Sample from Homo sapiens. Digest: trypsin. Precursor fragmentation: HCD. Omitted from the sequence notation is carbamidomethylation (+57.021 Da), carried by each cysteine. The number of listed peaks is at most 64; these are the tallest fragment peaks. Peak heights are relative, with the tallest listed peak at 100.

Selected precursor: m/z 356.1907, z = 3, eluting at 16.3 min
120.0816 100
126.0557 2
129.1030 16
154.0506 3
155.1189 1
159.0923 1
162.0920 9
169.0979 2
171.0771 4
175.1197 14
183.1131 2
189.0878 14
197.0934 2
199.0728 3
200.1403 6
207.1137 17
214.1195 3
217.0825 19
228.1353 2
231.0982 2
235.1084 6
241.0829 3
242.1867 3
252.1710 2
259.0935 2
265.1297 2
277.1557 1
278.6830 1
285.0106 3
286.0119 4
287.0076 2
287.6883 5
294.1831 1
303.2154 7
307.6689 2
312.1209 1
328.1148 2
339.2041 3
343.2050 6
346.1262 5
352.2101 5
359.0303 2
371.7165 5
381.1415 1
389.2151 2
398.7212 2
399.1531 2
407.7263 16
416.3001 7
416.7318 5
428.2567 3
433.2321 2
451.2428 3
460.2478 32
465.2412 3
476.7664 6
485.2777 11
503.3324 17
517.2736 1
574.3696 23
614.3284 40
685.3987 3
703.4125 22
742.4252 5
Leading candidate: FSEEASLKR
How sure: 99%
Elemental formula: C46H75N13O16
Calculated monoisotopic mass: 1065.5455 Da
Organism: Homo sapiens
Measured neutral mass: 1065.550 Da
Order not fixed by the main ion series: none
Fragment annotation: {"120.0816": "immonium F", "460.2478": "y8^2+", "574.3696": "y5", "703.4125": "y6", "217.0825": "SE internal", "207.1137": "a2", "503.3324": "y4", "407.7263": "y7-H2O^2+", "189.0878": "SE-CO internal", "175.1197": "y1", "303.2154": "y2", "416.3001": "y3", "200.1403": "y3-NH3^2+", "235.1084": "b2", "343.2050": "y6-H2O^2+", "346.1262": "SEE internal", "416.7318": "y7^2+", "287.6883": "y5^2+", "352.2101": "y6^2+", "451.2428": "y8-H2O^2+", "199.0728": "SE-H2O internal", "685.3987": "y6-H2O", "241.0829": "EE-H2O internal", "242.1867": "LK internal", "252.1710": "y4^2+", "259.0935": "EE internal", "231.0982": "EE-CO internal", "328.1148": "SEE-H2O internal", "278.6830": "y5-H2O^2+"}